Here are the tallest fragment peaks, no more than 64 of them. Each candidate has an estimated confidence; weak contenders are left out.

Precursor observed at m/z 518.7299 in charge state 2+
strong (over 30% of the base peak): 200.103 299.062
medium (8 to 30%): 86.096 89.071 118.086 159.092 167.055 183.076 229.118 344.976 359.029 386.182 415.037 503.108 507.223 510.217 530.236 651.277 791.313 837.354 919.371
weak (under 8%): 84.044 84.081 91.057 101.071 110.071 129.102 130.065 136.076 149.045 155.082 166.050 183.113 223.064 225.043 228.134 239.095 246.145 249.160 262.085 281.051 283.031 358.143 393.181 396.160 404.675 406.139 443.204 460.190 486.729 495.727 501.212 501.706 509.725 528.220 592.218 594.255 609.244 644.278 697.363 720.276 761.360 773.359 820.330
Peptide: AQWGSNM[Oxidation]QV, near certain
PTMs: oxidation on M7
Monoisotopic mass: 1035.4444 Da
Precursor error: +0.8 ppm
Share of listed intensity explained: 41%
Protein match: Microtubule-associated protein 1B (MAP1B, P46821)
Residues: 2410-2418
Species: Homo sapiens
Order not fixed by the main ion series: A1-Q2
Labelled peaks: 84.044 is imm Q-NH3 | 101.071 is imm Q | 118.086 is y1 | 159.092 is imm W | 183.076 is b2-NH3 | 200.103 is b2 | 228.134 is y2-H2O | 229.118 is y2-NH3 | 246.145 is y2 | 386.182 is b3 | 393.181 is y3 | 406.139 is GSNM[Oxidation] internal | 443.204 is b4 | 486.729 is p-CH4SO^2+ | 507.223 is y4 | 509.725 is p-H2O^2+ | 510.217 is p-NH3^2+ | 530.236 is b5 | 594.255 is y5 | 644.278 is b6 | 651.277 is y6 | 773.359 is y7-CH4SO | 791.313 is b7 | 820.330 is y7-NH3 | 837.354 is y7 | 919.371 is b8

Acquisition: The origin of the sample is Homo sapiens. Sample details: run type: fraction series; strain: SK-N-MC expressing HLA-A*02:01; material: cells; health: Ewing sarcoma; treatment: interferon gamma; dose: 100 IU/mL; time: 24 h; extract: HLA class I peptides (bb7.2 immunoprecipitation); fraction: 7. Digestion protocol: none (no protease). Note that the data were acquired on Orbitrap Fusion with HCD fragmentation.